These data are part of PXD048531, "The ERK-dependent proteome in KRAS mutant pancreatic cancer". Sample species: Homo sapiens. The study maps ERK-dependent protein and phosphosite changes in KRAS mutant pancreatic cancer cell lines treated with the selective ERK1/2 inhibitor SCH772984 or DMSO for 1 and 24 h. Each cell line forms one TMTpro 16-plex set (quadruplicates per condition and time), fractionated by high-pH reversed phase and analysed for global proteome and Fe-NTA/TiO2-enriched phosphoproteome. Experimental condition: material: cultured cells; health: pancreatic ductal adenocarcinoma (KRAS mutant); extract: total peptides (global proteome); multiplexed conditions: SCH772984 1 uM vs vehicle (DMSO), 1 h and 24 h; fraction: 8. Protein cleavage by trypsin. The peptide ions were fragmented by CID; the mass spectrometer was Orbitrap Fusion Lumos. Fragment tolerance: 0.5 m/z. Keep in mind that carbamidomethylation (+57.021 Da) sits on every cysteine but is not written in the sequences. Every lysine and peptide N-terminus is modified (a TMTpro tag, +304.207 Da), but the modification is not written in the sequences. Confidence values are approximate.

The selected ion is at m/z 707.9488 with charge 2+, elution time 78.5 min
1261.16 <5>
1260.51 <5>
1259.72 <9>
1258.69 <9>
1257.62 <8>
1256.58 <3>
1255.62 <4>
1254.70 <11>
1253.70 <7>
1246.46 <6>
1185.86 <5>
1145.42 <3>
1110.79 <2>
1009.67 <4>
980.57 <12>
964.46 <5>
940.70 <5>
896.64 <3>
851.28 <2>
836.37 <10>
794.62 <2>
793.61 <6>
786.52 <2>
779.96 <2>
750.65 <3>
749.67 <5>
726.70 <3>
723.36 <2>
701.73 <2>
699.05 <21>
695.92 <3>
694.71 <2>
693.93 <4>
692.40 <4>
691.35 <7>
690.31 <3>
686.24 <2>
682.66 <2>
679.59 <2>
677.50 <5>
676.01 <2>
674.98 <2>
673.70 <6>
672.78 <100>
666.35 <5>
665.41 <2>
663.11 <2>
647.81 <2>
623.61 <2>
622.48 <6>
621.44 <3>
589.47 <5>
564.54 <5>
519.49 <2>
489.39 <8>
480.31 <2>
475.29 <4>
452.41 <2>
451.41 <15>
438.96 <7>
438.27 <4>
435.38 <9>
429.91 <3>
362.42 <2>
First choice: GIFTAGLK, 0.85; or TLFGQLK, 0.15
More than one peptide fits the precursor and some of the fragments.
Formula: C54[13C]14H113N11[15N]4O16; Calculated mass: 1413.8841 Da; Error: -0.7 ppm; Organism: Homo sapiens; Precursor neutral mass: 1413.883 Da; Order not fixed by the main ion series: G1-I2, T4-A5
Peaks accounted for for the leading candidate: 451.41 is y1 | 564.54 is y2 | 621.44 is y3 | 793.61 is y5 | 940.70 is y6 | 475.29 is b2 | 622.48 is b3 | 699.05 is p-H2O^2 | 452.41 is y1+i | 623.61 is b3+i